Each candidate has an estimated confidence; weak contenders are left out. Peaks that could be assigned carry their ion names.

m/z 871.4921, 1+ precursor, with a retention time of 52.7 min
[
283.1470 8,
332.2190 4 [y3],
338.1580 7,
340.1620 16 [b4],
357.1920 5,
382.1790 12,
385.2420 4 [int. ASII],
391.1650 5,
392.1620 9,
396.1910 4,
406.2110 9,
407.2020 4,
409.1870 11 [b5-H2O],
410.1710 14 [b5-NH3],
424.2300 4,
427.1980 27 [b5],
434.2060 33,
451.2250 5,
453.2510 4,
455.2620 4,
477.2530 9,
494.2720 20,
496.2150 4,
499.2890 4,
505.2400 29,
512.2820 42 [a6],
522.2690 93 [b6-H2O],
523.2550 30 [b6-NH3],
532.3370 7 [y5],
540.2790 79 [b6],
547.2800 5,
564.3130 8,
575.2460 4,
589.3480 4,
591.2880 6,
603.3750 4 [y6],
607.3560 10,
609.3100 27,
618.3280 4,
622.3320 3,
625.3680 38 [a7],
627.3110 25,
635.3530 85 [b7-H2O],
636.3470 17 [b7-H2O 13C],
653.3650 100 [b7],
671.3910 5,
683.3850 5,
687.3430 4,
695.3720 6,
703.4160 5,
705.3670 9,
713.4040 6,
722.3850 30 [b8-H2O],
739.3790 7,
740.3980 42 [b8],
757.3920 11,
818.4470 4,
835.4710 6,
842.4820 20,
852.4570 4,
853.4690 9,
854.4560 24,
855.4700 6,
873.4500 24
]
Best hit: GPNASIISL
Probability: 80%
Next best: PGQGLSLSI (prob. 15%)
The fragments do not clearly separate these candidates.
Measured neutral mass: 870.485 Da

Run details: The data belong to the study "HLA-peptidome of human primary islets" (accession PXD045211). Material from Homo sapiens was analysed. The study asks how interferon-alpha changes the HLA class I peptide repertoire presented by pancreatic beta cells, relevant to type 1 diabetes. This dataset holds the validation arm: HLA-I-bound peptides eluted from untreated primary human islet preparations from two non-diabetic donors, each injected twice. The sample: material: pancreatic islets; clinical group: non-diabetic donor; treatment: none (untreated); extract: HLA class I-bound peptides (W6/32 immunoprecipitation). No enzymatic digestion preceded the measurement of these peptides. Mass spectrometer: timsTOF SCP.